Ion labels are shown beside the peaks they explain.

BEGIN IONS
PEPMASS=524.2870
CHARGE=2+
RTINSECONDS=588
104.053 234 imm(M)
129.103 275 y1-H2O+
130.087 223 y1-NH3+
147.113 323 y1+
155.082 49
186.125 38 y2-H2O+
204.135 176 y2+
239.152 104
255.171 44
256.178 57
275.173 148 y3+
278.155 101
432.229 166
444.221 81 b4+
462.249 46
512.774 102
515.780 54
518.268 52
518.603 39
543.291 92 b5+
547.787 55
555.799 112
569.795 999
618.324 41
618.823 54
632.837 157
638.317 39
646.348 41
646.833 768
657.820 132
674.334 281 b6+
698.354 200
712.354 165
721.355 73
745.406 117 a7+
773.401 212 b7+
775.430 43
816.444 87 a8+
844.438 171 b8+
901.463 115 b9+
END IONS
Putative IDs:
- RATDVMVAGK	99%
Modified residues: none | Formula: C43H78N14O14S | Intensity explained: 41% | Cleavages seen: 6 of 9 | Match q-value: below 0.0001 | From protein: Adenosylhomocysteinase (ahcY, Q72EH1) | Protein positions: 252-261 | Species: Nitratidesulfovibrio vulgaris | Precursor neutral mass: 1046.559 Da | Order not fixed by the main ion series: R1-D4

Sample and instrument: Species listed for the study: Nitratidesulfovibrio vulgaris str. Hildenborough and Methanococcus maripaludis S2. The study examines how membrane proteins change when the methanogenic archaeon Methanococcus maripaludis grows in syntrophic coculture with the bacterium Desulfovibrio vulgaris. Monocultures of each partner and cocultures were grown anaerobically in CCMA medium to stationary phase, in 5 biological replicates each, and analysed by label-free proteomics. Recorded for this sample: material: whole cells; medium: CCMA medium, anaerobic, 37 °C; time: stationary phase. Digest: trypsin. MS/MS on Orbitrap Exploris 480, fragmentation by HCD.